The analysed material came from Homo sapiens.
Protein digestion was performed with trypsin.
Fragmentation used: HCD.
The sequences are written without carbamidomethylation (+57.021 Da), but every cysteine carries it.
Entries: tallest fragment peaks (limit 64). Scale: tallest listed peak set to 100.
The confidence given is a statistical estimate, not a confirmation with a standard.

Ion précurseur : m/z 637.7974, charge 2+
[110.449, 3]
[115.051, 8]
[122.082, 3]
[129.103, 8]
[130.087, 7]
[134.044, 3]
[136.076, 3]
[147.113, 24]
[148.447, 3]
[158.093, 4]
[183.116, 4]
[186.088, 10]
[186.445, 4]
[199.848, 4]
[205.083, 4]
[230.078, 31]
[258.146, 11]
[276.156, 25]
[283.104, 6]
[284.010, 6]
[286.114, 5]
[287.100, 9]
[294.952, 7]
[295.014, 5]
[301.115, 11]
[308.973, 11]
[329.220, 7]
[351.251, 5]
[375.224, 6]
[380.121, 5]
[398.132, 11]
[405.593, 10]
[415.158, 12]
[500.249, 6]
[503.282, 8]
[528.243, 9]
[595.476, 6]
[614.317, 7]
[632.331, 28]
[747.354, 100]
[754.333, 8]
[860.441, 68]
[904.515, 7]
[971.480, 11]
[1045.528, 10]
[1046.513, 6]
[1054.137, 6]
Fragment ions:
147.11,y1 +K
276.16,y2 +E
375.22,y3 +V
503.28,y4 +Q
632.33,y5 +E
747.35,y6 +N[Deamidated]
860.44,y7 +I
1045.53,y9 +GQ
115.05,b2 +GG
230.08,b3 +D
287.10,b4 +G
415.16,b5 +Q
528.24,b6 +I
129.10,y1-H2O
130.09,y1-NH3
258.15,y2-H2O
614.32,y5-H2O
398.13,b5-NH3
500.25,a6
158.09,int. GQ-CO
186.09,int. GQ
301.12,int. DGQ
Leading candidate: GGDGQIN[Deamidated]EQVEK, probability 99%
Molecular formula: C51H83N15O23 | Calculated monoisotopic mass: 1273.5786 Da | Precursor mass error: +1.3 ppm | Explained intensity: 75% | Neutral mass: 1273.580 Da